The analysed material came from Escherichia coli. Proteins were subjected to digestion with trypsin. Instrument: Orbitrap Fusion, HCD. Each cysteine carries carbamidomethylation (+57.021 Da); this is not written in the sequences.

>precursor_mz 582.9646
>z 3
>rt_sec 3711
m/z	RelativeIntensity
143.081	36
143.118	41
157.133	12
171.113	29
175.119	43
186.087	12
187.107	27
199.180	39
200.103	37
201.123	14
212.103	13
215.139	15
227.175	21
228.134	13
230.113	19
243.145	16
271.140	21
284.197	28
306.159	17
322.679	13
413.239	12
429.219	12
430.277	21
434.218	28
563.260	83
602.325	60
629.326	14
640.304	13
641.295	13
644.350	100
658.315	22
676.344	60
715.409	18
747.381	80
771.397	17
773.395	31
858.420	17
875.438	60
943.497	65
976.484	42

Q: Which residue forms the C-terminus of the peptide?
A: R, arginine.

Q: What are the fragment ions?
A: y1 +R 175.119; y2 +M 306.159; y3 +Q 434.218; y4 +E 563.260; y5 +I 676.344; y6 +A 747.381; y7 +Q 875.438; y8 +T 976.484; b2 +AA 143.081; b3 +G 200.103; b4 +A 271.140; b8 658.315; b9 +I 771.397; y7-NH3 858.420; y7-H2O^2 429.219; b8-H2O 640.304; a4 243.145; internal AN 186.087; internal TQ-H2O 212.103; internal IT 215.139; internal NI 228.134; internal TQ 230.113

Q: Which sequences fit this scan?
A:
1. AAGATTANITQAIEQMR - secure, 99%